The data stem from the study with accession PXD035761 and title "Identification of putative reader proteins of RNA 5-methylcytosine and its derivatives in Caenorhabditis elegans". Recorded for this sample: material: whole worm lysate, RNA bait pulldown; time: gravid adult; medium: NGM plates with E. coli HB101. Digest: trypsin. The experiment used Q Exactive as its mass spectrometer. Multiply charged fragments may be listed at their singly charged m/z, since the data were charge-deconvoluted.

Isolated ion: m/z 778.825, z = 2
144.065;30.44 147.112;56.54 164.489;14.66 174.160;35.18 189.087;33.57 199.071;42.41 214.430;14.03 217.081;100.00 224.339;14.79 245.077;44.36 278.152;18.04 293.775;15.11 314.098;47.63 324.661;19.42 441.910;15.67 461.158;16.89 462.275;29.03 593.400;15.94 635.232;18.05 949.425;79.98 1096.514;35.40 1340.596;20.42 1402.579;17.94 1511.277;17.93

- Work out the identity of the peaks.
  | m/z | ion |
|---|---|
| 147.112 | y1 |
| 278.152 | y2 |
| 462.275 | y4 |
| 949.425 | y8 |
| 217.081 | b2 |
| 461.158 | b4 |
| 199.071 | b2-H2O |
| 314.098 | b3-H2O |
| 189.087 | a2 |
| 245.077 | int(DE) |

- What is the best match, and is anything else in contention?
  * DTDEFDNEEALMK	99%

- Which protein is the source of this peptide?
  Probable ATP-dependent RNA helicase DDX23 (ddx-23, Q95QN2), residues 488 to 500.

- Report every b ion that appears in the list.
  b2 and b4.